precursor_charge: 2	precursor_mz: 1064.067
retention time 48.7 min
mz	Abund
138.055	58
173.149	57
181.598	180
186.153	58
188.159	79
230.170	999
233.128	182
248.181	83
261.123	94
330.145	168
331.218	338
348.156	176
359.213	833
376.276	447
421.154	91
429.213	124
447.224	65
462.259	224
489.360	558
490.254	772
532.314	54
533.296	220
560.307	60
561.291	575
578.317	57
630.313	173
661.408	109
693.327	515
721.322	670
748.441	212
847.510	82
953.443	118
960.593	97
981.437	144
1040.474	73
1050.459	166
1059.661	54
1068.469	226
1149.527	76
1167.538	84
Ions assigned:
376.276,y1
489.360,y2
661.408,y4
748.441,y5
847.510,y6
960.593,y7
1059.661,y8
359.213,b1
490.254,b2
561.291,b3
721.322,b4
981.437,b6
1068.469,b7
1167.538,b8
1050.459,b7-H2O
1149.527,b8-H2O
331.218,a1
462.259,a2
533.296,a3
693.327,a4
953.443,a6
1040.474,a7
233.128,PY-CO internal
261.123,PY internal
330.145,PYS-H2O internal
348.156,PYS internal
421.154,C(+57.02)PY internal
447.224,PYSV internal
560.307,PYSVL internal
230.170,tag ion
Suggested sequence: (+229.16)-EMAC(+57.02)PYSVLVSGDIK(+229.16), 99%
Modified residues: a TMT 6/10/11-plex tag on the N-terminus, carbamidomethylation on C4 and a TMT 6/10/11-plex tag on K15
Molecular formula: C88[13C]8H157N19[15N]2O28S2
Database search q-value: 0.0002
Residues whose order the peaks leave open: P5-Y6, G12-D13

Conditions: Material from Rattus norvegicus was analysed. Sample conditions: material: whole brain. The enzyme used for digestion was trypsin. Note that the data were acquired on Orbitrap Fusion with HCD fragmentation.